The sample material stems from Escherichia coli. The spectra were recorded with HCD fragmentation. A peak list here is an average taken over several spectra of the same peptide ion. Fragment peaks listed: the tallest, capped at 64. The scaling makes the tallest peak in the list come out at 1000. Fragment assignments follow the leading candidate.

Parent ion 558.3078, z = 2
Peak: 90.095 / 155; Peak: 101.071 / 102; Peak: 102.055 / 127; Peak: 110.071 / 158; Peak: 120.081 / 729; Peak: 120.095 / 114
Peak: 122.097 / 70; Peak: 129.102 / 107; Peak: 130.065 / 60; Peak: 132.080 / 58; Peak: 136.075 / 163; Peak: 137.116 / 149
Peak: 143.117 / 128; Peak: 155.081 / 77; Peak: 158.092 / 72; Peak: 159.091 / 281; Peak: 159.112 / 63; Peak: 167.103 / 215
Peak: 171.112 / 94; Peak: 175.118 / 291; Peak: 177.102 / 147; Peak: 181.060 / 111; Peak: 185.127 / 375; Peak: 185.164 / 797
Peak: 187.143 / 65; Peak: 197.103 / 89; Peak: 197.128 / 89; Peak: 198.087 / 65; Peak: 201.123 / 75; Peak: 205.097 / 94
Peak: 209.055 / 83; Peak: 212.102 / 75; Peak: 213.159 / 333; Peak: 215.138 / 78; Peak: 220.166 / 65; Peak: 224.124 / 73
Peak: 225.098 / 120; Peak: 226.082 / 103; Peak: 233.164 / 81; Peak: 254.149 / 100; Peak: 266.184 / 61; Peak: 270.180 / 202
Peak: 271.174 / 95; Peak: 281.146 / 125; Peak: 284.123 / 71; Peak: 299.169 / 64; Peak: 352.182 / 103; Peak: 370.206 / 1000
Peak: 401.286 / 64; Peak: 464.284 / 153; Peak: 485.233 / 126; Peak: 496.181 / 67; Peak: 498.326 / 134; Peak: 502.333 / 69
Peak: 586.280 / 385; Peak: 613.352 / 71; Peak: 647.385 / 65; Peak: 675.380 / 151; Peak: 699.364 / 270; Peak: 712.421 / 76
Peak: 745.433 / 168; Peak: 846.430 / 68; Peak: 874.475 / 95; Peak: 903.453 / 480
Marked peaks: 185.127 [y1] | 299.169 [y3] | 370.206 [y4] | 485.233 [y5] | 586.280 [y6] | 699.364 [y7] | 846.430 [y8] | 903.453 [y9] | 213.159 [b2] | 270.180 [b3] | 185.164 [a2] | 143.117 [LG-CO internal] | 171.112 [LG internal] | 177.102 [GF-CO internal] | 187.143 [IT-CO internal] | 197.128 [IT-H2O internal] | 205.097 [GF internal] | 215.138 [IT internal] | 120.081 [imm F]
Candidates: {"VLGFITDAGGR(+10)": 0.99}
Mods: a heavy SILAC label on R11 | Formula: C43[13C]6H80N10[15N]4O15 | Theoretical neutral mass: 1114.6010 Da | Intensity explained: 53% | Protein's organism: Escherichia coli | Order not fixed by the main ion series: V1-L2